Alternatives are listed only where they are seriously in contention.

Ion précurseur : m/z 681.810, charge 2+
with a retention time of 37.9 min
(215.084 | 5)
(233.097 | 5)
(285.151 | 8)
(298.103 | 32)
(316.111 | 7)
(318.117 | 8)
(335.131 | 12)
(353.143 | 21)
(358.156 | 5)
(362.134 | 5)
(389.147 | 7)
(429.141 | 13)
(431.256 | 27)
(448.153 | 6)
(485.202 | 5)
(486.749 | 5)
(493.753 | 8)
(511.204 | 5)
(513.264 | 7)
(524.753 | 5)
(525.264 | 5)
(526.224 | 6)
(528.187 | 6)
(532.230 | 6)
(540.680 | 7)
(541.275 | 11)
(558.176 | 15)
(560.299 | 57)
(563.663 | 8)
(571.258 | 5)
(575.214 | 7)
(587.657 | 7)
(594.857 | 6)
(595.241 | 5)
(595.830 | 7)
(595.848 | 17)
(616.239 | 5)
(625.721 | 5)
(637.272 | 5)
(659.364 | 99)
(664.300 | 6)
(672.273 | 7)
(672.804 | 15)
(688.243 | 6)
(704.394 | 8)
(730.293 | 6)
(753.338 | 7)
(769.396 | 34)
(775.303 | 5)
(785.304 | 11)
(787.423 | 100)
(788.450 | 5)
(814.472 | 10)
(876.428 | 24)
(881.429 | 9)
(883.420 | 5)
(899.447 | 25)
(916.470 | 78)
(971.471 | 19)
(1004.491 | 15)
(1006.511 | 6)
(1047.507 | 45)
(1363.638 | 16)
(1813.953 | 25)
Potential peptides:
1. EGEMEQVENGLK (99%)
Modifications: none | Formula: C55H91N15O23S | Calculated monoisotopic mass: 1361.6133 Da | Explained intensity: 56% | Bonds covered: 6 of 11 | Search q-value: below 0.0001 | From protein: Plasma serine protease inhibitor (SERPINA5, Q9N2I2) | Residues: 268-279 | Taxon: Bos taurus
Fragment annotation: {"internal NGL": 285.151, "b3-H2O": 298.103, "b3": 316.111, "internal MEQ": 389.147, "b4-H2O": 429.141, "y4": 431.256, "b5-H2O": 558.176, "y5": 560.299, "y6": 659.364, "parent-H2O++": 672.804, "b7-H2O": 785.304, "y7": 787.423, "y8-NH3": 899.447, "y8": 916.470, "y9": 1047.507}

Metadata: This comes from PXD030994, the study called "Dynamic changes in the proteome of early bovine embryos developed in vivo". Sample source (organism): Bos taurus. Sample conditions: strain: Holstein (donor dams); material: pooled embryos; setting: developed in vivo; time: blastocyst. The protease used was trypsin. MS used: timsTOF Pro.